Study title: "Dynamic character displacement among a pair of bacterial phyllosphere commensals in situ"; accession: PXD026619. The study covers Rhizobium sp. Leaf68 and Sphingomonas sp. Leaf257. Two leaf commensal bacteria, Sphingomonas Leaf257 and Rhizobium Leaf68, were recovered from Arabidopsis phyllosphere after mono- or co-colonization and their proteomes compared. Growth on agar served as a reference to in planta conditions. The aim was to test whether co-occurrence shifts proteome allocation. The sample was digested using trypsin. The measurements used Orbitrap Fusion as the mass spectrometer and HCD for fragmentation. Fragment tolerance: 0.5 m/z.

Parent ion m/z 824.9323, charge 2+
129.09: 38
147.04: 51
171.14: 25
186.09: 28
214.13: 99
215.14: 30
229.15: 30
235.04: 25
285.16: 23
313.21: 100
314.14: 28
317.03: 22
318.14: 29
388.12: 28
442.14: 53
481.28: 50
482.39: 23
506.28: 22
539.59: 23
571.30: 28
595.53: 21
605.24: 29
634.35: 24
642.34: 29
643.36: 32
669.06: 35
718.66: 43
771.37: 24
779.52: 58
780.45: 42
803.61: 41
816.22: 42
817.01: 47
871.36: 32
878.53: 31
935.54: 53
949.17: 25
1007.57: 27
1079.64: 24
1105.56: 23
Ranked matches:
1. [Carbamyl]-GIVEEAEVGKIYNGK, 90%
Modifications: carbamylation on the N-terminus | Monoisotopic mass: 1647.8468 Da | Share of listed intensity explained: 56% | Bonds covered: 10 of 14 | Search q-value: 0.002 | Precursor neutral mass: 1647.850 Da
Annotated peaks:
129.09: 38 "y1-H2O"
147.04: 51 "y1"
171.14: 25 "none"
186.09: 28 "a2 or y2-H2O"
214.13: 99 "b2"
215.14: 30 "none"
229.15: 30 "none"
235.04: 25 "none"
285.16: 23 "a3"
313.21: 100 "b3"
314.14: 28 "none"
317.03: 22 "none"
318.14: 29 "y3"
388.12: 28 "none"
442.14: 53 "b4"
481.28: 50 "y4"
482.39: 23 "none"
506.28: 22 "none"
539.59: 23 "none"
571.30: 28 "b5"
595.53: 21 "y11-H2O++"
605.24: 29 "none"
634.35: 24 "none"
642.34: 29 "b6"
643.36: 32 "none"
669.06: 35 "y12++"
718.66: 43 "y13++"
771.37: 24 "b7"
779.52: 58 "y7"
780.45: 42 "none"
803.61: 41 "none"
816.22: 42 "p-H2O++"
817.01: 47 "none"
871.36: 32 "none"
878.53: 31 "y8"
935.54: 53 "none"
949.17: 25 "none"
1007.57: 27 "y9"
1079.64: 24 "none"
1105.56: 23 "none"